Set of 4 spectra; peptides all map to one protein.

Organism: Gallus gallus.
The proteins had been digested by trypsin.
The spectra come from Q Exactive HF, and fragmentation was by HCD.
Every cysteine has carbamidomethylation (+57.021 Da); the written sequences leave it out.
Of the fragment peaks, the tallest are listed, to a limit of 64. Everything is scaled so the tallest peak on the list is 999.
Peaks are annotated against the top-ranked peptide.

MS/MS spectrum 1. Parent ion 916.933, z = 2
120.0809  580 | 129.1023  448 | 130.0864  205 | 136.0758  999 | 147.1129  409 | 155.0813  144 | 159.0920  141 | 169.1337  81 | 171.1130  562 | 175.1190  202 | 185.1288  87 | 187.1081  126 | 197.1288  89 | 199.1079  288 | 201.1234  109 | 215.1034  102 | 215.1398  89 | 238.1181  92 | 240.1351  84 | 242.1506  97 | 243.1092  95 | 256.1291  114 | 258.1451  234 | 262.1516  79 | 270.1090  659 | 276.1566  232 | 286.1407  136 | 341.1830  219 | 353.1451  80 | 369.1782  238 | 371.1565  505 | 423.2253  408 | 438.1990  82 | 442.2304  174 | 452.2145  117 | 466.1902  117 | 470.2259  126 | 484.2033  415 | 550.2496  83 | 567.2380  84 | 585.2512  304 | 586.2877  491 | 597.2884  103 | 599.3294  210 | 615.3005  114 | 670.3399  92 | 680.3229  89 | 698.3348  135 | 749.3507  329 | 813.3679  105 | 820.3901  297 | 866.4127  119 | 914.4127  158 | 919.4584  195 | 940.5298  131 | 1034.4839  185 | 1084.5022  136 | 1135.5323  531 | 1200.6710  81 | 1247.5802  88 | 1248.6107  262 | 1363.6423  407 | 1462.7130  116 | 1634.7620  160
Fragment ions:
m/z 147.1129: y1 +K
m/z 276.1566: y2 +E
m/z 423.2253: y3 +F
m/z 586.2877: y4 +Y
m/z 749.3507: y5 +Y
m/z 820.3901: y6 +A
m/z 919.4584: y7 +V
m/z 1034.4839: y8 +D
m/z 1135.5323: y9 +T
m/z 1248.6107: y10 +I
m/z 1363.6423: y11 +D
m/z 1462.7130: y12 +V
m/z 1634.7620: y14 +GD
m/z 866.4127: y15²⁺ +P
m/z 199.1079: b2 +TP
m/z 256.1291: b3 +G
m/z 371.1565: b4 +D
m/z 470.2259: b5 +V
m/z 585.2512: b6 +D
m/z 698.3348: b7 +I
m/z 914.4127: b9 +TD
m/z 1247.5802: b12 +VAY
m/z 129.1023: y1-H2O
m/z 130.0864: y1-NH3
m/z 258.1451: y2-H2O
m/z 238.1181: b3-H2O
m/z 353.1451: b4-H2O
m/z 452.2145: b5-H2O
m/z 567.2380: b6-H2O
m/z 680.3229: b7-H2O
m/z 171.1130: a2
m/z 442.2304: a5
m/z 670.3399: a7
m/z 155.0813: int PG
m/z 187.1081: int DV-CO
m/z 197.1288: int IT-H2O
m/z 215.1034: int DV
m/z 215.1398: int IT
m/z 270.1090: int PGD
m/z 286.1407: int DVA
m/z 369.1782: int PGDV
m/z 484.2033: int PGDVD
m/z 597.2884: int PGDVDI
m/z 120.0809: imm. F
m/z 136.0758: imm. Y
Suggested sequence: TPGDVDITDVAYYFEK, 99%

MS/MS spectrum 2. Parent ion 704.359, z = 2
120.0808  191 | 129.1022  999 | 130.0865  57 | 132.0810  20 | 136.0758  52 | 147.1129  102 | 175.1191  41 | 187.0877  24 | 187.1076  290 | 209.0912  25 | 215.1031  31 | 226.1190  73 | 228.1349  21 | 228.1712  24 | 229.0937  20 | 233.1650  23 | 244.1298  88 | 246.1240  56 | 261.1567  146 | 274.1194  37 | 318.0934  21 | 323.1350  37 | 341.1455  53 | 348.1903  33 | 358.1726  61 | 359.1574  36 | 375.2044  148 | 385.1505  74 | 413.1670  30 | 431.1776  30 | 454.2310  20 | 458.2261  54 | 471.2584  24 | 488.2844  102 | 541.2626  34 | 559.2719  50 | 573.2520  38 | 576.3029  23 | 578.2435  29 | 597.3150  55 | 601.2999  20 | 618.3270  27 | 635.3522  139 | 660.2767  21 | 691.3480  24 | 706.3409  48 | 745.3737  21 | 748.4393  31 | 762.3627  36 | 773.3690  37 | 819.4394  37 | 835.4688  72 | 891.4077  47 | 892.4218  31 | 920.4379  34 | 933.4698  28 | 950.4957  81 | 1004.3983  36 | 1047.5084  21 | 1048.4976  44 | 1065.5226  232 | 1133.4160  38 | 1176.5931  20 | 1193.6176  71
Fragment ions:
m/z 147.1129: y1 +K
m/z 261.1567: y2 +N
m/z 488.2844: y4 +LN
m/z 635.3522: y5 +F
m/z 748.4393: y6 +I
m/z 835.4688: y7 +S
m/z 950.4957: y8 +D
m/z 1065.5226: y9 +D
m/z 1193.6176: y10 +K
m/z 597.3150: y10²⁺
m/z 215.1031: b2 +DV
m/z 458.2261: b4 +KD
m/z 573.2520: b5 +D
m/z 773.3690: b7 +SI
m/z 920.4379: b8 +F
m/z 129.1022: y1-H2O
m/z 130.0865: y1-NH3
m/z 244.1298: y2-NH3
m/z 358.1726: y3-NH3
m/z 471.2584: y4-NH3
m/z 618.3270: y5-NH3
m/z 933.4698: y8-NH3
m/z 1047.5084: y9-H2O
m/z 1048.4976: y9-NH3
m/z 1176.5931: y10-NH3
m/z 187.1076: a2
m/z 745.3737: a7
m/z 228.1349: int LN
m/z 228.1712: int VK
m/z 229.0937: int NN
m/z 318.0934: int DDS
m/z 348.1903: int SIF
m/z 359.1574: int KDD
m/z 375.2044: int FLN
m/z 431.1776: int DDSI
m/z 120.0808: imm. F
Suggested sequence: DVKDDSIFLNNK, 99%

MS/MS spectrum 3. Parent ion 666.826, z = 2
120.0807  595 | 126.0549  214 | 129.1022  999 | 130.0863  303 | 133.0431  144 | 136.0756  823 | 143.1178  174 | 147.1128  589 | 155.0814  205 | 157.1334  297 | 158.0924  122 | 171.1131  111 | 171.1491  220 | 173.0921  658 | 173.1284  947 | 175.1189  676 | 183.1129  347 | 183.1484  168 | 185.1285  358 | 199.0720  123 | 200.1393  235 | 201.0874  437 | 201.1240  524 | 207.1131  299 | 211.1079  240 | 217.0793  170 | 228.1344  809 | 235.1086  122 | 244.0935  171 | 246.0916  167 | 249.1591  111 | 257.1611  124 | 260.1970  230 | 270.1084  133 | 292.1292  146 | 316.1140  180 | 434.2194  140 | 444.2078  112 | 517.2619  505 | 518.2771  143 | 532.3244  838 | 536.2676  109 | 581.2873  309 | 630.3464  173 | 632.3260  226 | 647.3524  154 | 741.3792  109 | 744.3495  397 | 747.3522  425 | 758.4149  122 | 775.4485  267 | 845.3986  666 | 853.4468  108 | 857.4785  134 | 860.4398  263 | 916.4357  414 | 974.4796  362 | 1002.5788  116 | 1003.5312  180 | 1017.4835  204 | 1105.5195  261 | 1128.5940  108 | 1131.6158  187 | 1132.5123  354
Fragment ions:
m/z 147.1128: y1 +K
m/z 260.1970: y2 +L
m/z 518.2771: y4 +EE
m/z 632.3260: y5 +N
m/z 747.3522: y6 +D
m/z 860.4398: y7 +I
m/z 974.4796: y8 +N
m/z 1105.5195: y9 +M
m/z 228.1344: b2 +LN
m/z 129.1022: y1-H2O
m/z 130.0863: y1-NH3
m/z 211.1079: b2-NH3
m/z 200.1393: a2
Suggested sequence: LNMNIDNEELK, 99%

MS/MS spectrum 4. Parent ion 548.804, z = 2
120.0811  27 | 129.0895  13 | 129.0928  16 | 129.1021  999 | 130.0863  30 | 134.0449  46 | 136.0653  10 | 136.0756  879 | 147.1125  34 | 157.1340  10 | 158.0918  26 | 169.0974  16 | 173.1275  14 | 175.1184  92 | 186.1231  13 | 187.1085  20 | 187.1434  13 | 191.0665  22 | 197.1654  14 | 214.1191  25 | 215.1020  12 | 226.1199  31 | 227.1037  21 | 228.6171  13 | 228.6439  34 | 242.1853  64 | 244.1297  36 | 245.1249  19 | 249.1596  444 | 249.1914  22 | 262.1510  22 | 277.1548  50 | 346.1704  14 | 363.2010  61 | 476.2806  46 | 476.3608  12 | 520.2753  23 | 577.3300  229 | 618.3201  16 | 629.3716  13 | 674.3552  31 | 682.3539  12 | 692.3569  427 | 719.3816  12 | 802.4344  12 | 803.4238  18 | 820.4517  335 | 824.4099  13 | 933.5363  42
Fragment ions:
m/z 175.1184: y1 +R
m/z 262.1510: y2 +S
m/z 363.2010: y3 +T
m/z 476.2806: y4 +I
m/z 577.3300: y5 +T
m/z 692.3569: y6 +D
m/z 820.4517: y7 +K
m/z 933.5363: y8 +L
m/z 277.1548: b2 +YL
m/z 520.2753: b4 +KD
m/z 158.0918: y1-NH3
m/z 245.1249: y2-NH3
m/z 346.1704: y3-NH3
m/z 802.4344: y7-H2O
m/z 803.4238: y7-NH3
m/z 249.1596: a2
m/z 242.1853: int LK
m/z 244.1297: int KD
m/z 136.0756: imm. Y
Suggested sequence: YLKDTITSR, 99%

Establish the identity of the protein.
Epithelial cell adhesion molecule (EPCAM, Q5F381).

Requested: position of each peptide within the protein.
YLKDTITSR (160-168), TPGDVDITDVAYYFEK (198-213), DVKDDSIFLNNK (214-225), LNMNIDNEELK (226-236).

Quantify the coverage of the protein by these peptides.
Sequence coverage is 16% (48 of 306 residues).